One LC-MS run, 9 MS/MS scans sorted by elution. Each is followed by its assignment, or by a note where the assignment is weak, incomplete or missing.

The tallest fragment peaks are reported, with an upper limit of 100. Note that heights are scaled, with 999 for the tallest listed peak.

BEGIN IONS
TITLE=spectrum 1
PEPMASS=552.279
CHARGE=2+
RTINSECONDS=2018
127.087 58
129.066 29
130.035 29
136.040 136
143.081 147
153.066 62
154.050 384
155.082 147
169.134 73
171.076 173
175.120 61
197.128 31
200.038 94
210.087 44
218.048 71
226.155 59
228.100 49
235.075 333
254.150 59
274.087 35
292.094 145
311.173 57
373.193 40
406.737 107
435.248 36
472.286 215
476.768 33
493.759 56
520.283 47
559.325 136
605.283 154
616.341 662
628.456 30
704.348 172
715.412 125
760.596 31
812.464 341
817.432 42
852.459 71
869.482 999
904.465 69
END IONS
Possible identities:
1. SM[+15.9949]GPVGSPLSR 0.99
Theoretical neutral mass: 1102.5441 Da; Species: Homo sapiens
Ion assignments: y1+ 175.120 | y4+ 472.286 | y5+ 559.325 | y6+ 616.341 | y7+ 715.412 | y8+ 812.464 | y8++ 406.737 | y9+ 869.482 | y9++ 435.248 | b2+ 235.075 | b3+ 292.094 | y9-NH3+ 852.459 | b2-CH4SO+ 171.076 | b3-CH4SO+ 228.100 | b3-H2O+ 274.087 | precursor-CH4SO++ 520.283 | internal-GP-CO 127.087 | internal-GP 155.082 | internal-PV-CO 169.134 | internal-PV 197.128 | internal-GPV 254.150 | internal-GPVG 311.173

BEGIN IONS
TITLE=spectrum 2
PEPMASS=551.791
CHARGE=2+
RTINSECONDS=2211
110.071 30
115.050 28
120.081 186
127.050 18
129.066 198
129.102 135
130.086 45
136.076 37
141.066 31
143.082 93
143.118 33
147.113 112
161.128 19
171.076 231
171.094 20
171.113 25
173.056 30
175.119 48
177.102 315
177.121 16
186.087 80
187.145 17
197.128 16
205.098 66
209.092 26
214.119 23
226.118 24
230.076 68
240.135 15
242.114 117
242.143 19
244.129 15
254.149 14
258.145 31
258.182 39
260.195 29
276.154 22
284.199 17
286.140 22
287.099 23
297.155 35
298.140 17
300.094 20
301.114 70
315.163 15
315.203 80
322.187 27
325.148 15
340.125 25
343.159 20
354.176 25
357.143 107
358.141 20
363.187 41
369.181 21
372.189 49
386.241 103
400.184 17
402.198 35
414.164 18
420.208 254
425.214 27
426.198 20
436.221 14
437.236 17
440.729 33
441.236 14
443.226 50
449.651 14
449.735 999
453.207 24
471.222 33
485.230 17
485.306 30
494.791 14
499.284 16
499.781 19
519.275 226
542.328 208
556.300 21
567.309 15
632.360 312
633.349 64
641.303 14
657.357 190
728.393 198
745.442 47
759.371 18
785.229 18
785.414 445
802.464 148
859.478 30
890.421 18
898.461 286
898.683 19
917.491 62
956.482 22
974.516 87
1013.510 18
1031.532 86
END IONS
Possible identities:
1. QGDLAVSGDIK 0.85
2. another sequence or form 0.15
Theoretical neutral mass: 1101.5666 Da; Species: Homo sapiens
Ion assignments: y1+ 147.113 | y2+ 260.195 | y5+ 519.275 | y8+ 802.464 | y9+ 917.491 | y10+ 974.516 | b2+ 186.087 | b3+ 301.114 | b5+ 485.230 | y1-H2O+ 129.102 | y1-NH3+ 130.086

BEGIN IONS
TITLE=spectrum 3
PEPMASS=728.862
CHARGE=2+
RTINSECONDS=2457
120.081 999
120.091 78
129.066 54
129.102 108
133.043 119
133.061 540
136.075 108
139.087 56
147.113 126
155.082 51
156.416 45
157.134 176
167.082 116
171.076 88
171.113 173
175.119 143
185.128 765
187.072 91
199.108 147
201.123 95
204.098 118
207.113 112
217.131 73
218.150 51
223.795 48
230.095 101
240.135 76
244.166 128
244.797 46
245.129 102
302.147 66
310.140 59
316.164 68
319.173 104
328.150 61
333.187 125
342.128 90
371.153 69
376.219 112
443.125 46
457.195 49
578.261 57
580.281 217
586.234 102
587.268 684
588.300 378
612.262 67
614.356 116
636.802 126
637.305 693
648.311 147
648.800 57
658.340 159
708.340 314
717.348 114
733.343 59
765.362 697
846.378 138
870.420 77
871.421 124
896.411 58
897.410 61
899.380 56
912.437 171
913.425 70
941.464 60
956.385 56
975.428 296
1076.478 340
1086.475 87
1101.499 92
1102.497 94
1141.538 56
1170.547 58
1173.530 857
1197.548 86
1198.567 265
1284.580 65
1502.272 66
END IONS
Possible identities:
1. LAVPTEEEPDSAAK 0.99
Theoretical neutral mass: 1455.7093 Da; Species: Homo sapiens
Ion assignments: y1+ 147.113 | y2+ 218.150 | y4+ 376.219 | y6+ 588.300 | y7+ 717.348 | y8+ 846.378 | y9+ 975.428 | y10+ 1076.478 | y11+ 1173.530 | y11++ 587.268 | y12++ 636.802 | b2+ 185.128 | y1-H2O+ 129.102 | y2-NH3+ 201.123 | y11-H2O++ 578.261 | a2+ 157.134 | internal-PTE-H2O 310.140 | internal-PTE 328.150 | internal-EPD 342.128 | internal-PTEE 457.195 | internal-PTEEE 586.234

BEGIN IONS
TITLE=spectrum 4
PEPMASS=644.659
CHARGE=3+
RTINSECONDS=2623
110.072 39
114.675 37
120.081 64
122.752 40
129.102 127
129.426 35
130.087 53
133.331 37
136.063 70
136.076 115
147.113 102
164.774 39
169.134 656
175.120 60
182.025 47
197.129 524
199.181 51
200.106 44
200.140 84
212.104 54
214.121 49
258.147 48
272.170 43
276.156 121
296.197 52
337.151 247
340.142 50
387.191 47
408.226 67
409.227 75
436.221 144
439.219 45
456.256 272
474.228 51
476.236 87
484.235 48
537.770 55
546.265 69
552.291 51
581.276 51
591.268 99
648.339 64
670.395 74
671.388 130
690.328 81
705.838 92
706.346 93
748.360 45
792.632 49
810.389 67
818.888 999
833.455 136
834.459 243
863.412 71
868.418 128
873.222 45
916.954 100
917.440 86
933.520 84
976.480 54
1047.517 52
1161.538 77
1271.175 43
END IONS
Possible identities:
1. VPVPEDK[+14.0157]YTAQVDAEEK 0.70
2. VPVPED[+14.0157]KYTAQVDAEEK 0.10
3. another sequence or form 0.20
The peaks do not settle the modification site.
Ion assignments (best match): y1+ 147.113 | y2+ 276.156 | y4+ 476.236 | y5+ 591.268 | y6+ 690.328 | y11++ 648.339 | y12++ 705.838 | y14++ 818.888 | y14+++ 546.265 | y15++ 868.418 | y16++ 916.954 | b2+ 197.129 | b3+ 296.197 | y1-H2O+ 129.102 | y1-NH3+ 130.087 | y2-H2O+ 258.147 | y3-H2O+ 387.191 | y6-NH3++ 337.151 | y14-NH3++ 810.389 | a2+ 169.134 | imm(Y) 136.076 | y12++ 13C 706.346

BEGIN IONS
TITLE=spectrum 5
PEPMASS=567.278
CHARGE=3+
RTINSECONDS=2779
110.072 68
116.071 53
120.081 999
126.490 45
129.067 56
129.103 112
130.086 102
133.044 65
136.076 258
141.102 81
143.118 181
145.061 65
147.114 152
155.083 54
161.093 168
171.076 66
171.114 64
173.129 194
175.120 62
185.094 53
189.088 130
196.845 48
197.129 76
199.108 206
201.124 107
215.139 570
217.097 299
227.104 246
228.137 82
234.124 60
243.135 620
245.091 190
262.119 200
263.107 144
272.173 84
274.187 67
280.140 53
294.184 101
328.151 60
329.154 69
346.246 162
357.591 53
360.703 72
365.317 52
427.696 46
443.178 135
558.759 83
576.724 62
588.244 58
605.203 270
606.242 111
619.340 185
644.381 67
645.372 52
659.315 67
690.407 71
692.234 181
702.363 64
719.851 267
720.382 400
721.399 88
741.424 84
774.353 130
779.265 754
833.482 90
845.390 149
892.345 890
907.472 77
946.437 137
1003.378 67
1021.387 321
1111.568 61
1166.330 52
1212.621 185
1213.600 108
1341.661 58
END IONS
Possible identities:
1. FNPETDYLTGTDGK[+14.0157]K 0.85
2. another sequence or form 0.15
Theoretical neutral mass: 1698.8101 Da; Species: Homo sapiens
Ion assignments: y1+ 147.114 | y3+ 346.246 | y6+ 619.340 | y7+ 720.382 | y7++ 360.703 | y8+ 833.482 | y10+ 1111.568 | y11+ 1212.621 | y12+ 1341.661 | y13++ 719.851 | b2+ 262.119 | y1-H2O+ 129.103 | y1-NH3+ 130.086 | b2-NH3+ 245.091 | a2+ 234.124 | internal-PET 328.151 | internal-PETD 443.178 | internal-PETDY 606.242 | imm(F) 120.081 | imm(Y) 136.076

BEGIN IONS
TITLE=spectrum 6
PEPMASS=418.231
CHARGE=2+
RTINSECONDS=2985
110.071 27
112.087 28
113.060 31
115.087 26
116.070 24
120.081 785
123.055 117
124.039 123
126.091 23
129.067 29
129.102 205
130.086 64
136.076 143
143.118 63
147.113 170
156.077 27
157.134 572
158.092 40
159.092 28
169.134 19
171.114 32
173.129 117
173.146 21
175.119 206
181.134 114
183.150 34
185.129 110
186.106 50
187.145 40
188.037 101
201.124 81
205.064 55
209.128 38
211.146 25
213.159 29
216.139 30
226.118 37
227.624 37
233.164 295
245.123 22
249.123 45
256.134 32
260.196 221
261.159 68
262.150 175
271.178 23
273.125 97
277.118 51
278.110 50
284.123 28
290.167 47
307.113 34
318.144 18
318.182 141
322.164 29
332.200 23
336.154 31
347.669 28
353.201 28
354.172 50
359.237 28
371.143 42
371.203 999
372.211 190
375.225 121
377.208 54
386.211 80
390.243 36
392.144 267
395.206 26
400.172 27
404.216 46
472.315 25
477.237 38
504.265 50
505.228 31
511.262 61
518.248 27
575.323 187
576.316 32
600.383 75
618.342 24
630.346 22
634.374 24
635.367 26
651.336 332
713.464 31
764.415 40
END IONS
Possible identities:
1. ALFQ[+0.9840]DIK 0.99
Theoretical neutral mass: 834.4487 Da; Species: Homo sapiens
Ion assignments: y1+ 147.113 | y2+ 260.196 | y3+ 375.225 | y4+ 504.265 | y5+ 651.336 | y6+ 764.415 | b2+ 185.129 | b3+ 332.200 | y1-H2O+ 129.102 | y1-NH3+ 130.086 | a2+ 157.134 | internal-FQ[+0.9840]D 392.144 | internal-LFQ[+0.9840]D 505.228 | imm(F) 120.081

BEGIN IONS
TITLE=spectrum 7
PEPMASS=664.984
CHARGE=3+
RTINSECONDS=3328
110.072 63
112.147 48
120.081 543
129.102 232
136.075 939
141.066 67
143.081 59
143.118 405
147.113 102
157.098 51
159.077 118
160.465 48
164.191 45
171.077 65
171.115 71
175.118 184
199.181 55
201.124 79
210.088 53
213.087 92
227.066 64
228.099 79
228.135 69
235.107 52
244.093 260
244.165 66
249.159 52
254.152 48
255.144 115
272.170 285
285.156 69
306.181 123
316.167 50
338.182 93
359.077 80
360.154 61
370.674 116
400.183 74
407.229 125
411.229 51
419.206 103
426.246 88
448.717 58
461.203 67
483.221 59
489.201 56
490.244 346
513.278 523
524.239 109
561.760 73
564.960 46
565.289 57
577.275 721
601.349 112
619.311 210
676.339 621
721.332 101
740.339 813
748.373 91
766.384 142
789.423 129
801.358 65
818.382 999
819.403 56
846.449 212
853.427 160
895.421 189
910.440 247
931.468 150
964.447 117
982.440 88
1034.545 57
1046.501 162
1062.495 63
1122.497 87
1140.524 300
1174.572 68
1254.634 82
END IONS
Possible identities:
1. YK[+14.0157]TPDFESTGLYSAM[+15.9949]PR 0.85
2. another sequence or form 0.15
Theoretical neutral mass: 1991.9299 Da; Species: Homo sapiens
Ion assignments: y1+ 175.118 | y2+ 272.170 | y3+ 419.206 | y4+ 490.244 | y5+ 577.275 | y6+ 740.339 | y6++ 370.674 | y7+ 853.427 | y8+ 910.440 | b2+ 306.181 | b3+ 407.229 | b5+ 619.311 | b6+ 766.384 | b7+ 895.421 | b8+ 982.440 | b10+ 1140.524 | y2-NH3+ 255.144 | y4-CH4SO+ 426.246 | y5-CH4SO+ 513.278 | y6-CH4SO+ 676.339 | y7-CH4SO+ 789.423 | y8-CH4SO+ 846.449 | b6-H2O+ 748.373 | b8-H2O+ 964.447 | b8-NH3++ 483.221 | b10-H2O+ 1122.497 | b10-H2O++ 561.760 | internal-TG-H2O 141.066 | internal-GL-CO 143.118 | internal-TG 159.077 | internal-GL 171.115 | internal-PD 213.087 | internal-K[+14.0157]T 244.165 | internal-PDF 360.154 | internal-TPDF 461.203 | internal-PDFE 489.201 | imm(F) 120.081 | imm(Y) 136.075

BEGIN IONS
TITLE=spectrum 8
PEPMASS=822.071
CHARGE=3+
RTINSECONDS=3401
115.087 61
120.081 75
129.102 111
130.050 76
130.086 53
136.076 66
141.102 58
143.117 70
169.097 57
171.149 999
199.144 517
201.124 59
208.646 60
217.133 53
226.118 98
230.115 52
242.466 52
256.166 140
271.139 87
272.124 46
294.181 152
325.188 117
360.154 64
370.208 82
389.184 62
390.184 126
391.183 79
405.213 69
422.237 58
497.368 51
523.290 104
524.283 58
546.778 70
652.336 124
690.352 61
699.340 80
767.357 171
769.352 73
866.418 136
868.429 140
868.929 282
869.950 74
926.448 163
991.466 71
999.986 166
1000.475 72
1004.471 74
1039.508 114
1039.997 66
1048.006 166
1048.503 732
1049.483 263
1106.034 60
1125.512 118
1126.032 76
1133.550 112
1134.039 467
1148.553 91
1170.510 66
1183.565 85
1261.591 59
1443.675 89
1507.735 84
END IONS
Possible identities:
1. VVGNPFDSK[+14.0157]TEQGPQVDETQFK 0.55
2. VVGNPFDSKTE[+14.0157]QGPQVDETQFK 0.30
3. another sequence or form 0.15
The peaks do not settle the modification site.
Species: Homo sapiens
Ion assignments (best match): y2+ 294.181 | y3+ 422.237 | y4+ 523.290 | y5+ 652.336 | y6+ 767.357 | y7+ 866.418 | y10+ 1148.553 | y15++ 868.429 | y18++ 1048.006 | y20++ 1133.550 | b2+ 199.144 | b3+ 256.166 | b4+ 370.208 | y1-H2O+ 129.102 | y1-NH3+ 130.086 | y3-NH3+ 405.213 | y18-NH3++ 1039.508 | a2+ 171.149 | internal-PQ 226.118 | internal-TQ 230.115 | internal-VGN 271.139 | internal-PQV 325.188 | internal-PFD 360.154 | imm(F) 120.081 | y15++ 13C 868.929

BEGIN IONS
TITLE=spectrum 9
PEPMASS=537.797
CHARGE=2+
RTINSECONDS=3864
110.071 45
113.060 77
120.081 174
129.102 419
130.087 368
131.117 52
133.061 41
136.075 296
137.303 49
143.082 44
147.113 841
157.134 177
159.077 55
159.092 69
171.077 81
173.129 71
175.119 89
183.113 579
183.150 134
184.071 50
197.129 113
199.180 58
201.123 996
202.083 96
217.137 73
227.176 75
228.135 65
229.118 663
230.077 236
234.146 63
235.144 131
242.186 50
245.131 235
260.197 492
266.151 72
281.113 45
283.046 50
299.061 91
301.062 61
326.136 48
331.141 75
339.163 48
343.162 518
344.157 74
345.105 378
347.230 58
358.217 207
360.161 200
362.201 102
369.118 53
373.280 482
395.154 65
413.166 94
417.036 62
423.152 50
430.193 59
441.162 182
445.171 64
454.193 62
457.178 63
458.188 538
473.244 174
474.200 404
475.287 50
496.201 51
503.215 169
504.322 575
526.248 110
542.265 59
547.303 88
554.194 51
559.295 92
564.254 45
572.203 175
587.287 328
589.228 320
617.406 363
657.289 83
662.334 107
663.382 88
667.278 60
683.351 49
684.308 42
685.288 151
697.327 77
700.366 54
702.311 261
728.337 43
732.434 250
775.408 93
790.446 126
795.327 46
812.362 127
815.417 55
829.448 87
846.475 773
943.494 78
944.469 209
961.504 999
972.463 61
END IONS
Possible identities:
1. LDNDIMLIK 0.99
Theoretical neutral mass: 1073.5791 Da
Ion assignments: y1+ 147.113 | y2+ 260.197 | y3+ 373.280 | y4+ 504.322 | y5+ 617.406 | y6+ 732.434 | y7+ 846.475 | y8+ 961.504 | b2+ 229.118 | b3+ 343.162 | b4+ 458.188 | b6+ 702.311 | y1-H2O+ 129.102 | y1-NH3+ 130.087 | y2-H2O+ 242.186 | y7-NH3+ 829.448 | y8-H2O+ 943.494 | y8-NH3+ 944.469 | b3-NH3+ 326.136 | b4-NH3+ 441.162 | b6-H2O+ 684.308 | b6-NH3+ 685.288 | a2+ 201.123 | a4+ 430.193 | internal-LI-CO 199.180 | internal-DN-CO 202.083 | internal-IM-CO 217.137 | internal-LI 227.176 | internal-DN 230.077 | internal-IM 245.131 | internal-DND 345.105 | internal-IML 358.217 | internal-DIM 360.161 | internal-DIML 473.244 | internal-NDIM 474.200

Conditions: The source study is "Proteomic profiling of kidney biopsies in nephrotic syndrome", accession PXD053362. The sample comes from Homo sapiens. Sample conditions: material: laser-microdissected kidney biopsy tissue (FFPE); clinical group: idiopathic nephrotic syndrome. Protease used: trypsin. Fragment spectra were generated by HCD and measured on Orbitrap Exploris 480.